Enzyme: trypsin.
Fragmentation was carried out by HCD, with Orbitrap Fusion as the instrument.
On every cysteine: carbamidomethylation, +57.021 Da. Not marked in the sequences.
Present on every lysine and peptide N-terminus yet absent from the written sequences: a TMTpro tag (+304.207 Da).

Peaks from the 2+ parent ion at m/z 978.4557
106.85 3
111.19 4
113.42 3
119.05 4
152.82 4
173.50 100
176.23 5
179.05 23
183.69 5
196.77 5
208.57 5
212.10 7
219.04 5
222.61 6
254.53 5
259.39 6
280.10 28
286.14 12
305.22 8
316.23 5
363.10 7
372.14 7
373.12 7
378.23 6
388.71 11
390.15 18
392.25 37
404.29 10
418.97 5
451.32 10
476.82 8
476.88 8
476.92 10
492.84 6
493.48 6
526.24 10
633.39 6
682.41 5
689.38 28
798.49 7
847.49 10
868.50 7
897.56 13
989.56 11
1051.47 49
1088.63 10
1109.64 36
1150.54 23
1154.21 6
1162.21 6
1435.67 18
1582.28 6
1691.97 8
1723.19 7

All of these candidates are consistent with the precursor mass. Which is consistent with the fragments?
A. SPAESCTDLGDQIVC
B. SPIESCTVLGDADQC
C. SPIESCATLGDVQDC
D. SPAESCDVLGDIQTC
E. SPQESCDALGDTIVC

The answer is D. Matched b and y ions stand at 3 for A, 2 for B, 2 for C, 7 for D and 2 for E.

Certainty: very high, 99%
Labelled peaks: y1 at 179.05 | y2 at 280.10 | b1 at 392.25 | b4 at 689.38 | b7 at 1051.47 | b8 at 1150.54 | b11 at 1435.67 | y3-H2O at 390.15 | internal LGD at 286.14 | internal SCD at 363.10 | intact tag at 305.22